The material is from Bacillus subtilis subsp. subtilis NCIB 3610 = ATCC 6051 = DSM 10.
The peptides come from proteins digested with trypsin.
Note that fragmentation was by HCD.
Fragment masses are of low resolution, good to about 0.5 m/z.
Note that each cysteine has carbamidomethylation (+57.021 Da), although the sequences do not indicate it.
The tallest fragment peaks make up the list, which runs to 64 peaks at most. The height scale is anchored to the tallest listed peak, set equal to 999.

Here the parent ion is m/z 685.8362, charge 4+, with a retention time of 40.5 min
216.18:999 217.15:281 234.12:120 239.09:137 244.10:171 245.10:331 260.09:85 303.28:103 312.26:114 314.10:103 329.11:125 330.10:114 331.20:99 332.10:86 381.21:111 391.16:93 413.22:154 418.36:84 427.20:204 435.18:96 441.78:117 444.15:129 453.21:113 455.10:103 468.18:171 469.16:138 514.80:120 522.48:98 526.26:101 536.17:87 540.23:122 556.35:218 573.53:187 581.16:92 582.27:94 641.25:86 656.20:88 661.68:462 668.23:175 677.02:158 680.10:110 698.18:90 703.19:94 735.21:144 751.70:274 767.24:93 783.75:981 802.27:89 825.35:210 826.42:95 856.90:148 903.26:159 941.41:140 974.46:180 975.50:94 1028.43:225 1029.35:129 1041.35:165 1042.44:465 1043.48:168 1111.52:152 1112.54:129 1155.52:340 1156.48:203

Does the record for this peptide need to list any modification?
Yes, oxidation on M13.

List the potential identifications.
- HTITTSGSNEFPM(ox)PLHATFELTHR: 99%

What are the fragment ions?
239.09 [b2] | 312.26 [y2 or b6-H2O++] | 413.22 [y3] | 435.18 [b4-H2O] | 453.21 [b4] | 514.80 [b10++] | 526.26 [y4] | 556.35 [y9++] | 641.25 [b6] | 661.68 [y11++] | 783.75 [y13++] | 802.27 [y6] | 856.90 [y14++] | 974.46 [y8] | 975.50 [y8 M+1] | 1028.43 [b10] | 1029.35 [b10 M+1] | 1111.52 [y9] | 1112.54 [y9 M+1] | 1155.52 [b21-H2O++]

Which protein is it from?
Antilisterial bacteriocin subtilosin biosynthesis protein AlbA (albA, P71011), residues 105 to 128.